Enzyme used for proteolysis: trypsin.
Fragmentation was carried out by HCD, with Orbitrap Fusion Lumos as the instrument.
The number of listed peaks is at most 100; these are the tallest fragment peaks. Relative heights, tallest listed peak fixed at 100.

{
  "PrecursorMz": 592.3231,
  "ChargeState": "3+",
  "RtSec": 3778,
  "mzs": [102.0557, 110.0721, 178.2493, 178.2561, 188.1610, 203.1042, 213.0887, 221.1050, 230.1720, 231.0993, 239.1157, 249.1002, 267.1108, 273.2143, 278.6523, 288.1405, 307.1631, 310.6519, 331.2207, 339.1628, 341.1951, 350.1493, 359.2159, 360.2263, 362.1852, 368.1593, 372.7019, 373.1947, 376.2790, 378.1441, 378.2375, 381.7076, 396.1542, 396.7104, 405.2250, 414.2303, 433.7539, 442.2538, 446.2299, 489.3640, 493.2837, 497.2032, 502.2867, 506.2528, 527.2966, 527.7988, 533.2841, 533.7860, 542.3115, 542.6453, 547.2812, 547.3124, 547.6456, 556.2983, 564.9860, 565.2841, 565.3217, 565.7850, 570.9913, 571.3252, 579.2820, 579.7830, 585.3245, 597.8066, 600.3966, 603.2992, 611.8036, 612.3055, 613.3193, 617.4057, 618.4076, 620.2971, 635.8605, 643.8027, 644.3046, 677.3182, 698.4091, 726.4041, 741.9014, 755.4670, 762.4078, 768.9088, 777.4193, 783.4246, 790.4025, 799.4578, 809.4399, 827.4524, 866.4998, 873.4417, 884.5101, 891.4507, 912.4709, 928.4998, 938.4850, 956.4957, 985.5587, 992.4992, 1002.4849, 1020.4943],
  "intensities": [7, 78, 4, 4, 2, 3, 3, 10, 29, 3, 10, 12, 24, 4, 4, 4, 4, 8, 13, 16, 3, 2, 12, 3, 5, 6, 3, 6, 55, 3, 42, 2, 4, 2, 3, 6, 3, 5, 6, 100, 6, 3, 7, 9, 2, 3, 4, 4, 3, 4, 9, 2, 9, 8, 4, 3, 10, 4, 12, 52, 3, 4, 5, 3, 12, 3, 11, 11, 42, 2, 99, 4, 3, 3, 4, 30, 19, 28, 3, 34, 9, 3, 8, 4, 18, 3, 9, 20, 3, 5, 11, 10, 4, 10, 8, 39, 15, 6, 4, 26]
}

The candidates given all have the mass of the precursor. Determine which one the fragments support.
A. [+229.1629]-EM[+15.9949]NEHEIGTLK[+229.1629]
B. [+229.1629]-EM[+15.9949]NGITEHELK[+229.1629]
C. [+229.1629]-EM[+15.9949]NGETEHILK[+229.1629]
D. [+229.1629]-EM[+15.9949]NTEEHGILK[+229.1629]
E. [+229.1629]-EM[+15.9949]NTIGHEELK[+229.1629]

(B)
Number of matched b and y ions: 6 for A, 17 for B, 7 for C, 7 for D and 11 for E.

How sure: very strong
Annotated peaks:
- y2, 489.3640
- y3, 618.4076
- imm H, 110.0721
- y1, 376.2790
- y4^2, 378.2375
- b4-CH4SO, 613.3193
- b7-CH4SO, 956.4957
- y4, 755.4670
- b4, 677.3182
- cleaved tag, 230.1720
- b5-CH4SO, 726.4041
- b7, 1020.4943
- int EH, 267.1108
- b6-CH4SO, 827.4524
- b5, 790.4025
- y6, 985.5587
- a1, 331.2207
- y3-H2O, 600.3966
- b1, 359.2159
- int EH-H2O, 249.1002
- precursor-CH4SO^3, 570.9913
- y5, 884.5101
- int EH-CO, 239.1157
- b6, 891.4507
- a5, 762.4078
- b2, 506.2528
- b3-CH4SO, 556.2983
- imm E, 102.0557
- int TEH, 368.1593
- y6^2, 493.2837
- a7, 992.4992
- b6-H2O, 873.4417
- b2-CH4SO, 442.2538
- b3, 620.2971
- b7-H2O, 1002.4849
- b8^2 isotope, 579.7830
- int EHE, 396.1542
- b9^2 isotope, 644.3046
- int TEHE, 497.2032
- y5-H2O, 866.4998
- b9^2, 643.8027
- b8^2, 579.2820
- int TE, 231.0993
- y5-H2O^2, 433.7539
- int TE-H2O, 213.0887
- int TE-CO, 203.1042
- int EHE-H2O, 378.1441
- int TEH-H2O, 350.1493